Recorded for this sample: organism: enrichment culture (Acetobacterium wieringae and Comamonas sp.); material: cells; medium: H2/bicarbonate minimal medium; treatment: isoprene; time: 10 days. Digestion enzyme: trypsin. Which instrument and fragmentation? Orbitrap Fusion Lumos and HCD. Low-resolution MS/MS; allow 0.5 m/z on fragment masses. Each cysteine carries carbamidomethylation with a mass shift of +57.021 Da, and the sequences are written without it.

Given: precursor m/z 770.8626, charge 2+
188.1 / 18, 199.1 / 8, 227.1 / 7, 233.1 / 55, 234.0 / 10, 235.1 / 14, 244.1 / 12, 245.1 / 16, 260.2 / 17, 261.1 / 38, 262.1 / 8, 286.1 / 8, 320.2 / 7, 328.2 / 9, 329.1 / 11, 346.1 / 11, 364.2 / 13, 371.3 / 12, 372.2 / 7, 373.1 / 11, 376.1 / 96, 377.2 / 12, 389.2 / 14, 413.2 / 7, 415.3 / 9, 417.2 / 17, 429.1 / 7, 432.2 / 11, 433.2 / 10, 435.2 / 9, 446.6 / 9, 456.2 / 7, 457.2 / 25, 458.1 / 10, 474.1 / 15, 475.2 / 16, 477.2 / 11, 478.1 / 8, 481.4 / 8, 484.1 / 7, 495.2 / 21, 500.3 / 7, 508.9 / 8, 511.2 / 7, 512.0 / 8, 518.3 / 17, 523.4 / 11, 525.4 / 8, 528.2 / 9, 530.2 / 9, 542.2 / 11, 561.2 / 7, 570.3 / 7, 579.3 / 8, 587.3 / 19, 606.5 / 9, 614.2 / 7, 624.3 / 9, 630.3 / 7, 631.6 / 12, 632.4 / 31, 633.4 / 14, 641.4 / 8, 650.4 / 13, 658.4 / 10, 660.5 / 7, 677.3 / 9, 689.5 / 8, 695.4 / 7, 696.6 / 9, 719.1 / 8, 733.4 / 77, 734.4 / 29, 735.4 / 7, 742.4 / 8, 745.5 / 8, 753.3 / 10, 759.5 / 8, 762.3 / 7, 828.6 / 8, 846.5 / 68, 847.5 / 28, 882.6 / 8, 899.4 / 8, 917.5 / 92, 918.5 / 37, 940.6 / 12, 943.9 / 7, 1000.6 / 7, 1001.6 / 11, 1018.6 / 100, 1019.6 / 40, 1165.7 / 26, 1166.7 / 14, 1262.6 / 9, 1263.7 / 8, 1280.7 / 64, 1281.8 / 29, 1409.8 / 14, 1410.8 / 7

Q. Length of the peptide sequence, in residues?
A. Peptide length = 13 residues.

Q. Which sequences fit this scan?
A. MEDFTALTNEELK [very high, 99%]

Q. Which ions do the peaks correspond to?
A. 260.2 -> y2, 389.2 -> y3, 518.3 -> y4, 632.4 -> y5, 733.4 -> y6, 846.5 -> y7, 917.5 -> y8, 1018.6 -> y9, 1165.7 -> y10, 1280.7 -> y11, 1409.8 -> y12, 261.1 -> b2, 376.1 -> b3, 523.4 -> b4, 624.3 -> b5, 695.4 -> b6, 500.3 -> y4-18, 828.6 -> y7-18, 1000.6 -> y9-18, 1001.6 -> y9-17, 677.3 -> b6-18, 233.1 -> a2, 495.2 -> a4, 377.2 -> b3 M+1, 633.4 -> y5 M+1, 734.4 -> y6 M+1, 847.5 -> y7 M+1, 918.5 -> y8 M+1, 1019.6 -> y9 M+1, 1166.7 -> y10 M+1, 1281.8 -> y11 M+1, 1410.8 -> y12 M+1

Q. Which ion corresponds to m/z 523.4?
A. The identity of the m/z 523.4 peak is b4: the first 4 residues (MEDF), charge 1+.

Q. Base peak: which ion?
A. The ion y9 gives the peak at m/z 1018.6; it corresponds to the last 9 residues (TALTNEELK), charge 1+.